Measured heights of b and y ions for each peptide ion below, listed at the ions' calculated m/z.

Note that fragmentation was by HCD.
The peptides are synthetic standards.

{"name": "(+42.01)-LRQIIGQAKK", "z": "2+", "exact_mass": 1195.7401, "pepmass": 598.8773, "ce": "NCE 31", "data": [[147.11,55.0,"y(1)"],[275.21,30.0,"y(2)"],[312.20,14.0,"b(2)"],[333.72,4.0,"b(5)(2+)"],[346.24,19.0,"y(3)"],[362.23,3.0,"b(6)(2+)"],[440.26,8.0,"b(3)"],[461.78,6.0,"b(8)(2+)"],[521.33,5.0,"y(9)(2+)"],[531.32,22.0,"y(5)"],[553.35,28.0,"b(4)"],[644.41,9.0,"y(6)"],[666.43,52.0,"b(5)"],[723.45,16.0,"b(6)"],[851.51,62.0,"b(7)"],[885.55,7.0,"y(8)"],[922.55,100.0,"b(8)"],[1050.64,42.0,"b(9)"]]}

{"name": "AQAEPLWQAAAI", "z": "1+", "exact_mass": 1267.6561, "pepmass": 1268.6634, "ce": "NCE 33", "data": [[200.10,97.0,"b(2)"],[271.14,99.0,"b(3)"],[400.18,62.0,"b(4)"],[473.27,7.0,"y(5)"],[610.32,67.0,"b(6)"],[659.35,13.0,"y(6)"],[796.40,100.0,"b(7)"],[869.49,36.0,"y(8)"],[924.46,45.0,"b(8)"],[995.49,40.0,"b(9)"],[1066.53,20.0,"b(10)"]]}

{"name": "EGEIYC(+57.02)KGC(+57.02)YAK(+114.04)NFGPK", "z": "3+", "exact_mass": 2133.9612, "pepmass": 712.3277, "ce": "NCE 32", "data": [[147.11,4.0,"y(1)"],[187.07,18.0,"b(2)"],[244.17,22.0,"y(2)"],[301.19,27.0,"y(3)"],[316.11,33.0,"b(3)"],[429.20,2.0,"b(4)"],[438.24,5.0,"y(7)(2+)"],[448.26,17.0,"y(4)"],[519.77,5.0,"y(8)(2+)"],[562.30,31.0,"y(5)"],[599.79,3.0,"y(9)(2+)"],[628.30,3.0,"y(10)(2+)"],[692.35,43.0,"y(11)(2+)"],[772.36,58.0,"y(12)(2+)"],[804.44,32.0,"y(6)"],[853.89,100.0,"y(13)(2+)"],[875.47,35.0,"y(7)"],[910.43,29.0,"y(14)(2+)"],[937.41,3.0,"b(8)"],[974.96,6.0,"y(15)(2+)"],[1003.47,9.0,"y(16)(2+)"],[1038.54,21.0,"y(8)"],[1198.57,15.0,"y(9)"],[1255.59,49.0,"y(10)"],[1260.50,2.0,"b(10)"],[1383.68,12.0,"y(11)"],[1543.71,3.0,"y(12)"]]}

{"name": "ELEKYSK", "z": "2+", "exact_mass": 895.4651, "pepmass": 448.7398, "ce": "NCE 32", "data": [[147.11,57.0,"y(1)"],[234.14,76.0,"y(2)"],[243.13,19.0,"b(2)"],[263.16,7.0,"y(4)(2+)"],[384.22,33.0,"y(6)(2+)"],[397.21,88.0,"y(3)"],[525.30,56.0,"y(4)"],[654.35,100.0,"y(5)"],[663.33,9.0,"b(5)"],[750.37,14.0,"b(6)"],[767.43,16.0,"y(6)"]]}

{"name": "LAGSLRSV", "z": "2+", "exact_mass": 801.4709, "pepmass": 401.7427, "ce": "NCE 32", "data": [[185.13,16.0,"b(2)"],[242.15,2.0,"b(3)"],[361.22,4.0,"y(3)"],[474.30,6.0,"y(4)"],[561.34,8.0,"y(5)"],[618.36,100.0,"y(6)"],[689.39,71.0,"y(7)"]]}

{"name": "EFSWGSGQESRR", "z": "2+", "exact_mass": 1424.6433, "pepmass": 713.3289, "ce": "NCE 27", "data": [[175.12,24.0,"y(1)"],[277.12,5.0,"b(2)"],[364.15,9.0,"b(3)"],[410.21,4.0,"y(7)(2+)"],[418.25,21.0,"y(3)"],[438.72,5.0,"y(8)(2+)"],[531.76,15.0,"y(9)(2+)"],[575.27,22.0,"y(10)(2+)"],[607.25,2.0,"b(5)"],[648.81,100.0,"y(11)(2+)"],[732.37,3.0,"y(6)"],[876.43,5.0,"y(8)"],[1008.41,5.0,"b(9)"],[1149.54,3.0,"y(10)"],[1251.54,12.0,"b(11)"]]}

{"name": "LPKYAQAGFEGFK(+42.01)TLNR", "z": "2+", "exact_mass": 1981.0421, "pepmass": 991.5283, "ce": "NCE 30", "data": [[175.12,10.0,"y(1)"],[211.14,31.0,"b(2)"],[289.16,6.0,"y(2)"],[339.24,54.0,"b(3)"],[402.25,6.0,"y(3)"],[502.30,53.0,"b(4)"],[503.29,38.0,"y(4)"],[573.34,51.0,"b(5)"],[673.40,17.0,"y(5)"],[701.40,32.0,"b(6)"],[772.44,29.0,"b(7)"],[820.47,7.0,"y(6)"],[877.49,58.0,"y(7)"],[886.46,42.0,"y(15)(2+)"],[934.99,62.0,"y(16)(2+)"],[976.53,7.0,"b(9)"],[1006.53,45.0,"y(8)"],[1153.60,23.0,"y(9)"],[1210.62,100.0,"y(10)"],[1281.66,88.0,"y(11)"],[1409.72,51.0,"y(12)"],[1480.75,69.0,"y(13)"],[1643.82,50.0,"y(14)"]]}

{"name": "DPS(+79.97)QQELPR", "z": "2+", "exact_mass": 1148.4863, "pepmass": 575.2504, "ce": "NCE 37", "data": [[175.12,36.0,"y(1)"],[213.09,15.0,"b(2)"],[272.17,100.0,"y(2)"],[385.26,57.0,"y(3)"],[514.30,84.0,"y(4)"],[642.36,78.0,"y(5)"],[770.42,42.0,"y(6)"],[937.41,4.0,"y(7)"]]}

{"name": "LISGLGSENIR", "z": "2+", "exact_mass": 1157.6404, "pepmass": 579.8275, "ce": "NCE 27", "data": [[175.12,2.0,"y(1)"],[227.18,29.0,"b(2)"],[314.21,6.0,"b(3)"],[371.23,13.0,"b(4)"],[394.72,3.0,"y(7)(2+)"],[402.25,2.0,"y(3)"],[466.74,7.0,"y(9)(2+)"],[484.31,3.0,"b(5)"],[523.29,3.0,"y(10)(2+)"],[531.29,3.0,"y(4)"],[618.32,8.0,"y(5)"],[675.34,47.0,"y(6)"],[788.43,6.0,"y(7)"],[845.45,16.0,"y(8)"],[932.48,100.0,"y(9)"],[1045.56,2.0,"y(10)"]]}

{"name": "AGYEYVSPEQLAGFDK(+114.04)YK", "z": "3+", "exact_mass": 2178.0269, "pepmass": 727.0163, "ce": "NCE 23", "data": [[147.11,6.0,"y(1)"],[292.13,20.0,"b(3)"],[310.18,3.0,"y(2)"],[407.71,4.0,"y(5)(2+)"],[421.17,24.0,"b(4)"],[436.22,4.0,"y(6)(2+)"],[471.74,8.0,"y(7)(2+)"],[528.28,7.0,"y(8)(2+)"],[552.31,5.0,"y(3)"],[584.24,18.0,"b(5)"],[592.31,4.0,"y(9)(2+)"],[667.34,10.0,"y(4)"],[683.30,32.0,"b(6)"],[705.36,59.0,"y(11)(2+)"],[748.87,100.0,"y(12)(2+)"],[770.34,9.0,"b(7)"],[798.41,42.0,"y(13)(2+)"],[814.41,8.0,"y(5)"],[871.43,58.0,"y(6)"],[879.94,73.0,"y(14)(2+)"],[935.44,7.0,"b(16)(2+)"],[942.47,39.0,"y(7)"],[944.46,37.0,"y(15)(2+)"],[996.43,4.0,"b(9)"],[1025.99,6.0,"y(16)(2+)"],[1054.50,4.0,"y(17)(2+)"],[1055.55,12.0,"y(8)"],[1124.49,14.0,"b(10)"],[1183.61,4.0,"y(9)"],[1237.57,4.0,"b(11)"],[1409.71,5.0,"y(11)"],[1496.74,3.0,"y(12)"]]}

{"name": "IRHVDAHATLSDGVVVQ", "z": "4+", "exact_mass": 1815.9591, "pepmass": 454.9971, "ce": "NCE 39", "data": [[147.08,100.0,"y(1)"],[246.14,21.0,"y(2)"],[270.19,8.0,"b(2)"],[311.18,2.0,"b(5)(2+)"],[334.51,4.0,"b(9)(3+)"],[346.70,2.0,"b(6)(2+)"],[407.25,3.0,"b(3)"],[415.23,56.0,"b(7)(2+)"],[450.74,48.0,"b(8)(2+)"],[501.27,50.0,"b(9)(2+)"],[506.32,6.0,"b(4)"],[557.81,6.0,"b(10)(2+)"],[601.33,4.0,"b(11)(2+)"],[621.35,47.0,"b(5)"],[658.84,14.0,"b(12)(2+)"],[687.35,22.0,"b(13)(2+)"],[692.38,33.0,"b(6)"],[829.44,19.0,"b(7)"],[900.48,10.0,"b(8)"],[1001.53,2.0,"b(9)"],[1373.69,2.0,"b(13)"]]}

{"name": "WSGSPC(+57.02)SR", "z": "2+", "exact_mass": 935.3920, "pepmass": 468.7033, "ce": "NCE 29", "data": [[175.12,8.0,"y(1)"],[260.12,29.0,"y(4)(2+)"],[262.15,8.0,"y(2)"],[274.12,13.0,"b(2)"],[303.64,4.0,"y(5)(2+)"],[422.18,9.0,"y(3)"],[519.23,67.0,"y(4)"],[606.27,19.0,"y(5)"],[663.29,98.0,"y(6)"],[750.32,100.0,"y(7)"]]}

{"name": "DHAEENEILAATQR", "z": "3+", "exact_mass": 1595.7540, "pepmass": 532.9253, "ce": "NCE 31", "data": [[175.12,14.0,"y(1)"],[253.09,6.0,"b(2)"],[303.18,2.0,"y(2)"],[324.13,3.0,"b(3)"],[330.20,3.0,"y(6)(2+)"],[404.23,15.0,"y(3)"],[413.15,13.0,"b(7)(2+)"],[453.17,6.0,"b(4)"],[475.26,49.0,"y(4)"],[546.30,100.0,"y(5)"],[582.22,12.0,"b(5)"],[659.38,94.0,"y(6)"],[696.26,16.0,"b(6)"],[772.47,8.0,"y(7)"],[825.30,86.0,"b(7)"],[938.39,35.0,"b(8)"]]}

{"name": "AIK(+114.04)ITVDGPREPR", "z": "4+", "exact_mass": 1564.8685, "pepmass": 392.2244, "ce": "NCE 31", "data": [[175.12,8.0,"y(1)"],[185.13,13.0,"b(2)"],[214.14,4.0,"b(3)(2+)"],[272.17,70.0,"y(2)"],[327.69,1.0,"y(5)(2+)"],[356.20,100.0,"y(6)(2+)"],[401.21,2.0,"y(3)"],[413.71,21.0,"y(7)(2+)"],[427.27,19.0,"b(3)"],[461.26,3.0,"y(11)(3+)"],[463.25,33.0,"y(8)(2+)"],[513.77,95.0,"y(9)(2+)"],[540.35,2.0,"b(4)"],[570.31,36.0,"y(10)(2+)"],[711.39,3.0,"y(6)"]]}